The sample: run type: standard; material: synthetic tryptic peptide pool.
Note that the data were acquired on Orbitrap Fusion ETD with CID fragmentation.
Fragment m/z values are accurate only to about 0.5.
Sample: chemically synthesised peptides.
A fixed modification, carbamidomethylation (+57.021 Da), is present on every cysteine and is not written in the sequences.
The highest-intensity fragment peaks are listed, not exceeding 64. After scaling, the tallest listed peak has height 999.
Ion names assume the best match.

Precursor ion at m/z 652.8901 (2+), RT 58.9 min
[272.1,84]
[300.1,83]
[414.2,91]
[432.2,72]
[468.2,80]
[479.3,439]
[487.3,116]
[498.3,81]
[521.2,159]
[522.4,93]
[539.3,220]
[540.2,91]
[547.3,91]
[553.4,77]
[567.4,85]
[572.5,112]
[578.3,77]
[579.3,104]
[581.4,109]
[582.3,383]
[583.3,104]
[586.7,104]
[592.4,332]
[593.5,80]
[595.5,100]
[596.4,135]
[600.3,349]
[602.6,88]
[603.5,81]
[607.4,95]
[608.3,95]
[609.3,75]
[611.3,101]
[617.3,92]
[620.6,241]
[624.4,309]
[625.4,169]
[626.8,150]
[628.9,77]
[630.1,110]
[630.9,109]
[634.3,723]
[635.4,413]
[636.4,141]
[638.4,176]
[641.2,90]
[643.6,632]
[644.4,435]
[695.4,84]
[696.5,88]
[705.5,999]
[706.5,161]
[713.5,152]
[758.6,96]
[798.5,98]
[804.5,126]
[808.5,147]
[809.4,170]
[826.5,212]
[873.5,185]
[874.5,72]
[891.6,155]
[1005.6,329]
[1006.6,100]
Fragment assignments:
  705.5 y6
  643.6 prec-H2O++
  479.3 y4
  582.3 b5-H2O
  600.3 b5
  592.4 y5
  1005.6 y9
  826.5 b7
  809.4 b7-NH3
  706.5 y6 iso1
  891.6 y8
  713.5 b6
  808.5 b7-H2O
  804.5 y7
  1006.6 y9 iso1
  798.5 a7
  414.2 b3
  695.4 b6-H2O
  272.1 a2
  300.1 b2
  593.5 y5 iso1
First choice: WLNSVLLPLLH (prob. 0.99)
Elemental formula: C64H101N15O14
Theoretical neutral mass: 1303.7652 Da
Error: +0.3 ppm
Explained intensity: 46%
Cleavages seen: 6 of 10
Specificity: one end was not made by the enzyme
Order taken from the database: W1-L2, P8-H11